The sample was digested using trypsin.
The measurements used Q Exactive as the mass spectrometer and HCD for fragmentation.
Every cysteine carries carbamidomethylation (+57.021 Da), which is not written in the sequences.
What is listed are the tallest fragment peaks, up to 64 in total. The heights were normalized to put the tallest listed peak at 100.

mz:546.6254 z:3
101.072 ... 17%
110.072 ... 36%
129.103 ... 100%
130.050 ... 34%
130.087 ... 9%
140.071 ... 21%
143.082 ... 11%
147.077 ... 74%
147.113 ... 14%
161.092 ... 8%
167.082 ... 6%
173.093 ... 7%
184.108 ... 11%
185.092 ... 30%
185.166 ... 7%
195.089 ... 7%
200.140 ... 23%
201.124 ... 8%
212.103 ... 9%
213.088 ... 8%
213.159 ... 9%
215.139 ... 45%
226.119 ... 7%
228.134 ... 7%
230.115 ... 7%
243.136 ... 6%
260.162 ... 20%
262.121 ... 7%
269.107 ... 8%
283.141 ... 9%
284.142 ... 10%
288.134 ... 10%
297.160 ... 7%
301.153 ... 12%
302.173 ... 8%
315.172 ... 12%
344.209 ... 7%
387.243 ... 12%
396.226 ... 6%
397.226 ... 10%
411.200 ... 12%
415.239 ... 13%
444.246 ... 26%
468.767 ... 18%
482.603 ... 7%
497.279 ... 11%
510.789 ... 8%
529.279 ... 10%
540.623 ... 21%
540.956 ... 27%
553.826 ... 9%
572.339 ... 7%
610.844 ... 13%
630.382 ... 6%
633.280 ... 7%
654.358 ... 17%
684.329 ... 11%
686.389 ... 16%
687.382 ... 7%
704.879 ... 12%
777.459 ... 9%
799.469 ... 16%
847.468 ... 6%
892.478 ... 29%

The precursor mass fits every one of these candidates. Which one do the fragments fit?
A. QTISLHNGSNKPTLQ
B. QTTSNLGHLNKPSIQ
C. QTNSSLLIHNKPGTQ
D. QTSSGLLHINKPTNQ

Pick B, QTTSNLGHLNKPSIQ.

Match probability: 99%
Peak labels: 147.08 y1; 110.07 Imm-H; 130.05 y1-NH3; 185.09 int(PS); 540.96 parent-NH3+++; 444.25 y4; 200.14 int(NL-CO); 540.62 parent-H2O+++; 260.16 y2; 468.77 y8++; 654.36 y12++; 101.07 a1; 686.39 y6; 799.47 y7; 610.84 y11++; 411.20 b8-H2O++; 704.88 y13++; 684.33 b7-H2O; 497.28 y9++; 553.83 y10++; 212.10 b2-H2O; 201.12 int(SI); 213.09 b2-NH3; 228.13 int(NL); 230.12 b2; 195.09 int(GH); 572.34 y5; 243.14 y2-NH3; 167.08 int(PS-H2O)